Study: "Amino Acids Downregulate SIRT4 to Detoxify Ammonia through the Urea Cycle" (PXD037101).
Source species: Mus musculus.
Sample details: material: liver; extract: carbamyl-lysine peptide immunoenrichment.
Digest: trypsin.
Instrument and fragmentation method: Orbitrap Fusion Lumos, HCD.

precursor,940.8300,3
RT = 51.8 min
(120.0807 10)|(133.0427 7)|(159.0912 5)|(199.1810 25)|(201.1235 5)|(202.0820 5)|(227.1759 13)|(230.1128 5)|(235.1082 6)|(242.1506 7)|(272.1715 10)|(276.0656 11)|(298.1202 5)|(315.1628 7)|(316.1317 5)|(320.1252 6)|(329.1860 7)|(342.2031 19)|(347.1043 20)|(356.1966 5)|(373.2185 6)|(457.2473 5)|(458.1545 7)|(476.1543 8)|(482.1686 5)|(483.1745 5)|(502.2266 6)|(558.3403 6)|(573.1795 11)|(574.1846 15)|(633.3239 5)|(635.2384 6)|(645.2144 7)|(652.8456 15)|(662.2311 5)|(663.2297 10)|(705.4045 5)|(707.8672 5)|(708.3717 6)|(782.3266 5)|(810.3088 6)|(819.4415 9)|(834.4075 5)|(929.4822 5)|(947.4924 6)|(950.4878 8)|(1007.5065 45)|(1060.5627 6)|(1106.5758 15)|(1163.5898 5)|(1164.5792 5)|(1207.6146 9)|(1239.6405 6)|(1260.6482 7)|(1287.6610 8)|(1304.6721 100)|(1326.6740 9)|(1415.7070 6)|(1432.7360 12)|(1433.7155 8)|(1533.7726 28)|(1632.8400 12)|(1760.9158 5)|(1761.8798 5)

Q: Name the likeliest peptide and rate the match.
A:
* LLDFGSLSNLQVTQPTVGMNFK[Carbamidomethyl]TPR (90%)

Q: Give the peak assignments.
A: {"F immonium": 120.0807, "a2": 199.1810, "internal SL": 201.1235, "internal SN": 202.0820, "b2": 227.1759, "internal TQ": 230.1128, "internal LQ": 242.1506, "y2": 272.1715, "internal DFG": 320.1252, "b3": 342.2031, "y3-NH3": 356.1966, "y3": 373.2185, "y4": 558.3403, "b6": 633.3239, "y11++": 652.8456, "y5": 705.4045, "y12-H2O++": 707.8672, "y12-NH3++": 708.3717, "y6": 819.4415, "b9-H2O": 929.4822, "b9": 947.4924, "y7": 950.4878, "y8": 1007.5065, "b10": 1060.5627, "y9": 1106.5758, "y10": 1207.6146, "y11-NH3": 1287.6610, "y11": 1304.6721, "y12-NH3": 1415.7070, "y12": 1432.7360, "y13": 1533.7726, "y14": 1632.8400, "y15": 1760.9158}

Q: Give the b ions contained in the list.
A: b2, b3, b6, b9 and b10.

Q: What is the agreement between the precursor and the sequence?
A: The calculated m/z is 940.8286, so the error is +1.5 ppm.